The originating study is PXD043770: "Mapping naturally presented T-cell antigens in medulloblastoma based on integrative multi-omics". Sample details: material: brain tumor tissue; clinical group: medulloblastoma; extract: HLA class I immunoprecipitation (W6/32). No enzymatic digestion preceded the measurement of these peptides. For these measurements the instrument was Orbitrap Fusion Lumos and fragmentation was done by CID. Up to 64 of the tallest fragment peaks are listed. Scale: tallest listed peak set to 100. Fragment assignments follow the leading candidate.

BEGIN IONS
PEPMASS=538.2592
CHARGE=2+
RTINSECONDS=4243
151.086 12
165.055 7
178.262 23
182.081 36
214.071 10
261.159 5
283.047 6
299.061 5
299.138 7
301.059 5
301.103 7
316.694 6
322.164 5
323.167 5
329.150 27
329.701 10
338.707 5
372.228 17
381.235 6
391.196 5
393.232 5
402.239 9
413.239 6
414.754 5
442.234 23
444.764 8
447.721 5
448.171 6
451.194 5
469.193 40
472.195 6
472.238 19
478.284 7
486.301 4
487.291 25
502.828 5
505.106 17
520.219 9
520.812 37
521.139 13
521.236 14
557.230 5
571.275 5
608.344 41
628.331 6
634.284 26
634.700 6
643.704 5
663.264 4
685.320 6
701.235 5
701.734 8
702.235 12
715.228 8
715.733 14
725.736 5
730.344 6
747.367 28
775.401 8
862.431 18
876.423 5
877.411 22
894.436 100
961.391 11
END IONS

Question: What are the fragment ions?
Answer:
ion	m/z
y1 +Y	182.081
y2 +F	329.150
y3 +L	442.234
y4 +E	571.275
y6 +GG	685.320
b3 +YIN	391.196
b6 +GGE	634.284
b7 +L	747.367
b8 +F	894.436
b7-17	730.344
b8-18	876.423
b8-17	877.411

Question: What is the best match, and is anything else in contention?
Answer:
#1 YINGGELFY: 99%

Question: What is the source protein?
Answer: Serine/threonine-protein kinase Sgk1 (SGK1, O00141), residues 178 to 186.

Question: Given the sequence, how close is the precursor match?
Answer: The error is +1.5 ppm, given a calculated m/z of 538.2584.

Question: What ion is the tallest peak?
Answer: The ion at m/z 894.436 is b8, corresponding to the first 8 residues (YINGGELF), charge 1+.